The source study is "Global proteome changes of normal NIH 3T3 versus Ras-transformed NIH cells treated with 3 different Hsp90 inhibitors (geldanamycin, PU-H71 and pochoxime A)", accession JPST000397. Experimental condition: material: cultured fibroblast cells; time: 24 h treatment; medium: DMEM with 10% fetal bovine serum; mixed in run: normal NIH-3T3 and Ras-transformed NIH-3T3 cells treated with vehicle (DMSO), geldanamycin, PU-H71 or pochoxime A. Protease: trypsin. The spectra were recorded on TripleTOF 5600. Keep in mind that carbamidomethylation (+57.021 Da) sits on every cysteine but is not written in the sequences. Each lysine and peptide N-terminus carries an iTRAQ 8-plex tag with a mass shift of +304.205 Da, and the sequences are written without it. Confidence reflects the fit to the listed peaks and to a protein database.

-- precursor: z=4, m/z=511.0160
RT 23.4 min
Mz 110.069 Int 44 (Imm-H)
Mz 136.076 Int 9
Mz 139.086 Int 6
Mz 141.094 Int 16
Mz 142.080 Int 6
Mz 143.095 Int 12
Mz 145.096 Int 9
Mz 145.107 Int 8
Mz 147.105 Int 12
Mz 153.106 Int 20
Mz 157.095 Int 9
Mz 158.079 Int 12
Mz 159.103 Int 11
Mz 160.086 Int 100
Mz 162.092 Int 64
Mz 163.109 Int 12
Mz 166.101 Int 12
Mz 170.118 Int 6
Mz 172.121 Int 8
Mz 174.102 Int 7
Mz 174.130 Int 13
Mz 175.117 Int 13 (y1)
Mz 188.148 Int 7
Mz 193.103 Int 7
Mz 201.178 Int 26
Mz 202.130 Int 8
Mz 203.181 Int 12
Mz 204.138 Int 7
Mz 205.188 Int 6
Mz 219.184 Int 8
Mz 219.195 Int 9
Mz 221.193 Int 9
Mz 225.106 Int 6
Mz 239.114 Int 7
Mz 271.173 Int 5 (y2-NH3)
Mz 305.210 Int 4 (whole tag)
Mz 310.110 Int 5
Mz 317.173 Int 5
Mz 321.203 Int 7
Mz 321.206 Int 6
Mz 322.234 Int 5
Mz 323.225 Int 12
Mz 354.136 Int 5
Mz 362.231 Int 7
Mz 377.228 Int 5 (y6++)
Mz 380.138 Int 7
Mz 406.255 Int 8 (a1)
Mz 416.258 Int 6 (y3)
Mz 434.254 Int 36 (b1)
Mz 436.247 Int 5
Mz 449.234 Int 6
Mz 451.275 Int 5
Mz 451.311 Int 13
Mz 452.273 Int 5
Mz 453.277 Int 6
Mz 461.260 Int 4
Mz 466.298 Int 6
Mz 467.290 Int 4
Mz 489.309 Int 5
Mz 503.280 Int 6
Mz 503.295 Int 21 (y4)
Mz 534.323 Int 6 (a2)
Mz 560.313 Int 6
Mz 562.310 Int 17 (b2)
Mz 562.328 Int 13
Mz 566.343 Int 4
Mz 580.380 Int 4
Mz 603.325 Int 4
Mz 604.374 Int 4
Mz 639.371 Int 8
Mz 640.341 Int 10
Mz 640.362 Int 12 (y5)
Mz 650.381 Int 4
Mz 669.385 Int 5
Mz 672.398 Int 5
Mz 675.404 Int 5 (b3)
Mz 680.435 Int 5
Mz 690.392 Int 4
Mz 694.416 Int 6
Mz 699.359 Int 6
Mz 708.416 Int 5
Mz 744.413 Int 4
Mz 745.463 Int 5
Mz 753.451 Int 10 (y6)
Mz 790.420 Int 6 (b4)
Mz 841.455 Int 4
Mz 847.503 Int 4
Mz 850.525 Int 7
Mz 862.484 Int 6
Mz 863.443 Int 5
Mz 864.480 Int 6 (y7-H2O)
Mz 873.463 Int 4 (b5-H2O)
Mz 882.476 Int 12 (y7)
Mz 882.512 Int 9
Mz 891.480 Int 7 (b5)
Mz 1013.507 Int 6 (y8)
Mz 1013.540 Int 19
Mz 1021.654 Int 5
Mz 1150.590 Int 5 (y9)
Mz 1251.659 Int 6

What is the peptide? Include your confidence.
EQLDTHMELHSQLR 99%

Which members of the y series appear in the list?
y1, y3, y4, y5, y6, y7, y8 and y9.

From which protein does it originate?
Microtubule-actin cross-linking factor 1, isoforms 6/7 (Macf1, Q69ZZ9), residues 2289 to 2302.

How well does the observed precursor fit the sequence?
The theoretical m/z is 511.0164, which gives an error of -0.8 ppm.

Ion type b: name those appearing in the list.
b1, b2, b3, b4 and b5.